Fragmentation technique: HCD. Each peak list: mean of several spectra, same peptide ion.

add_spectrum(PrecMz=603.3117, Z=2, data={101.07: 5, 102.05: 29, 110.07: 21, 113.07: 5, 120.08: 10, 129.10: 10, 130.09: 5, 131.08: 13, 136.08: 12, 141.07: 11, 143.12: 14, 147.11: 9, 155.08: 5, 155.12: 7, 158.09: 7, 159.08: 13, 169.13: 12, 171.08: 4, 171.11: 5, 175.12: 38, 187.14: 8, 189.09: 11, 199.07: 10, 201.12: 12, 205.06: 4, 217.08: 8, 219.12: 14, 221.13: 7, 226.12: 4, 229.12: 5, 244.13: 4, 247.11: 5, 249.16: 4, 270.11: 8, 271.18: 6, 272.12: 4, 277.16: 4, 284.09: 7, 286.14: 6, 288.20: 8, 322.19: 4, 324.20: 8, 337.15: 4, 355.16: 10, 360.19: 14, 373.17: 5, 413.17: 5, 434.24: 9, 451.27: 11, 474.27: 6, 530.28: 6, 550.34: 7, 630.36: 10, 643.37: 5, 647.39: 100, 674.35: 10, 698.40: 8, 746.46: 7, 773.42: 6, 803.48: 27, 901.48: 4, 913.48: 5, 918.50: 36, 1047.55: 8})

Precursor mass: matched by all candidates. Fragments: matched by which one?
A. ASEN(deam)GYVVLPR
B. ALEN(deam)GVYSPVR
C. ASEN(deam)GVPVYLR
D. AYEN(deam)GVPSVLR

Option C.

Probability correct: 99%
Explained peaks: imm. E at 102.05; a(2) at 131.08; imm. Y at 136.08; b(2)-H2O at 141.07; y(1)-NH3 at 158.09; b(2) at 159.08; y(1) at 175.12; int(SE-CO) at 189.09; int(SE-H2O) at 199.07; int(SE) at 217.08; int(YL-CO) at 249.16; b(3)-H2O at 270.11; y(2)-NH3 at 271.18; int(N(deam)GV) at 272.12; int(YL) at 277.16; y(2) at 288.20; y(5)^2+ at 324.20; int(PVY) at 360.19; y(3)-NH3 at 434.24; y(3) at 451.27; y(4) at 550.34; y(5)-NH3 at 630.36; y(5) at 647.39; y(6) at 746.46; y(7) at 803.48; y(8)-NH3 at 901.48; y(8) at 918.50; y(9) at 1047.55